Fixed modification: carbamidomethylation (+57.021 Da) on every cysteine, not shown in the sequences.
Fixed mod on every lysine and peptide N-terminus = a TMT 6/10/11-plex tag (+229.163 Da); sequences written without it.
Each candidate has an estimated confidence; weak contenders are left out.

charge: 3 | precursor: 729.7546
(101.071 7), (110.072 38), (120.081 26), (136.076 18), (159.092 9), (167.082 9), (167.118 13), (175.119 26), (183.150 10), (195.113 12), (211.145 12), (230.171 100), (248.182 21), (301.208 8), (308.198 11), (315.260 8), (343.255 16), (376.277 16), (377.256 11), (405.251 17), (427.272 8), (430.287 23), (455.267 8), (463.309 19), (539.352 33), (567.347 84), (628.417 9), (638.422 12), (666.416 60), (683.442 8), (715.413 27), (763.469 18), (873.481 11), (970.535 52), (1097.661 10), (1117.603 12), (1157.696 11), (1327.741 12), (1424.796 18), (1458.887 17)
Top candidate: LSHVPPPLFPSAPATLASR, probability 99%
Elemental formula: C99[13C]4H164N25[15N]O26
Theoretical neutral mass: 2186.2415 Da
Error: +0.2 ppm
Protein: Heterogeneous nuclear ribonucleoprotein D-like (HNRNPDL, O14979)
Measured neutral mass: 2186.242 Da
Order not shown by the fragments: P7-L8, S11-A12, P13-S18
Peaks accounted for: imm. H (110.07), imm. F (120.08), PP-CO internal (167.12), y1 (175.12), PL-CO internal (183.15), PP internal (195.11), PL internal (211.15), cleaved tag (230.17), PPL internal (308.20), a1 (315.26), b1 (343.26), PPPL internal (405.25), b2 (430.29), PPLF internal (455.27), a3 (539.35), b3 (567.35), a4 (638.42), b4 (666.42), y7 (715.41), b5 (763.47), y9 (873.48), y10 (970.54), y11 (1117.60), y13 (1327.74), y14 (1424.80)

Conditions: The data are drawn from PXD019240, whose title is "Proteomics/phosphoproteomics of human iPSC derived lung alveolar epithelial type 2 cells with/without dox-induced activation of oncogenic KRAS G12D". Biological source: Homo sapiens. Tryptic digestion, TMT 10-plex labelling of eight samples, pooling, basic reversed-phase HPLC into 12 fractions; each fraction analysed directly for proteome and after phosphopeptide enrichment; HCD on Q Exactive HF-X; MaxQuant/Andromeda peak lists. The sample: strain: iPSC line with NKX2-1 GFP and SFTPC tdTomato reporters; material: iPSC-derived alveolar epithelial type 2 cells; genotype: doxycycline-inducible KRAS G12D in AAVS1; extract: whole proteome; tmt mix: doxycycline vs vehicle. The peptides come from proteins digested with trypsin. MS instrument: Q Exactive HF-X. Fragment peaks have been charge-reduced to 1+ wherever their charge could be determined.